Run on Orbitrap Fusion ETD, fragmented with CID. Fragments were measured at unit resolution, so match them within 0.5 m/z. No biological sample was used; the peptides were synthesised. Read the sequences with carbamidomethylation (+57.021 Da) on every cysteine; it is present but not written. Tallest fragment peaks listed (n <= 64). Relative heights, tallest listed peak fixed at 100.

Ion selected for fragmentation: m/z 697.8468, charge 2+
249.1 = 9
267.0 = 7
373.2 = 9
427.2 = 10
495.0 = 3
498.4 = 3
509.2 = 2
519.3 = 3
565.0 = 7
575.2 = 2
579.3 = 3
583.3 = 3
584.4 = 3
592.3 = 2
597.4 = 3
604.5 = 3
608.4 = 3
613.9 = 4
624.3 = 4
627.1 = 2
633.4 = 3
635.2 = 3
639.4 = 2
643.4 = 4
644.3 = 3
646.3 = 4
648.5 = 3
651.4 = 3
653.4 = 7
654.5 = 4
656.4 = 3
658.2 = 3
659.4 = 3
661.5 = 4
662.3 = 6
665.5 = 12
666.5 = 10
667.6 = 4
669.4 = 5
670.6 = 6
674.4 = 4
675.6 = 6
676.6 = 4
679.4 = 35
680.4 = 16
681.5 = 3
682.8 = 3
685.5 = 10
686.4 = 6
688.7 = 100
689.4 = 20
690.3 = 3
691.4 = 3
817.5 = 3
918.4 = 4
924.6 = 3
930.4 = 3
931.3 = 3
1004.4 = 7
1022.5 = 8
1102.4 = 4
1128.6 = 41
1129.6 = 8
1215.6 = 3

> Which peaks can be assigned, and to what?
{"373.2": "y(3)", "817.5": "y(7)", "918.4": "y(8)", "1128.6": "y(10)", "633.4": "y(11)^2+", "267.0": "b(2)", "1022.5": "b(9)", "583.3": "y(5)-H2O", "584.4": "y(5)-NH3", "249.1": "b(2)-H2O", "1004.4": "b(9)-H2O", "688.7": "prec-H2O^2+", "1129.6": "y(10) isotope"}

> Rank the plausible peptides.
EHPLTSELDPEK
Posterior probability: 0.99

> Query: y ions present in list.
y3, y7, y8, y10 and y11.

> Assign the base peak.
The peak at m/z 688.7 is assigned to prec-H2O^2+, which represents the whole peptide after loss of water.